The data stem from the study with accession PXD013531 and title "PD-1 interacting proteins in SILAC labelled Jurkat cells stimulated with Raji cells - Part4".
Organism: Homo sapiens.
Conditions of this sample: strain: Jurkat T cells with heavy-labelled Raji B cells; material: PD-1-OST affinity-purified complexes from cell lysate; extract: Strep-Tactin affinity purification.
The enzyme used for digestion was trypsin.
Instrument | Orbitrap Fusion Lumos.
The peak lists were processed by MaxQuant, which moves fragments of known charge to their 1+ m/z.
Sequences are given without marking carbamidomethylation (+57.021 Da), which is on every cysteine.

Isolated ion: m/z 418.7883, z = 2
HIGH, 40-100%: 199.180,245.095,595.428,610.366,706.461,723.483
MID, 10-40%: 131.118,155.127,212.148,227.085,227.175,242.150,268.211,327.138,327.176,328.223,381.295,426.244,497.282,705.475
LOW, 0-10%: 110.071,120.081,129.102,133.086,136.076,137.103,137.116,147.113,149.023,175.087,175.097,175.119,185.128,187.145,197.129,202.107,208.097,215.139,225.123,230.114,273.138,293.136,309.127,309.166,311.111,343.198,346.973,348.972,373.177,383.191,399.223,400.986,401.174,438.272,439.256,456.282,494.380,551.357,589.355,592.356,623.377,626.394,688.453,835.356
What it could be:
1. IQTIILK(+8) [99%]
Monoisotopic mass: 835.5622 Da
Protein: Tumor necrosis factor receptor superfamily member 6 (FAS, P25445)
Residues: 310-316
Stretches of unproven order: none
Fragment matches:
ion	m/z
y5+	595.43
y6+	723.48
y6-NH3+	706.46
y2+	268.21
y6-H2O+	705.48
int. TII	328.22
y3+	381.30
b2+	242.15
y1+	155.13
b4+	456.28
y1-H2O+	137.12
b3+	343.20
b2-NH3+	225.12
y4+	494.38
b4-NH3+	439.26
b4-H2O+	438.27
b5-H2O+	551.36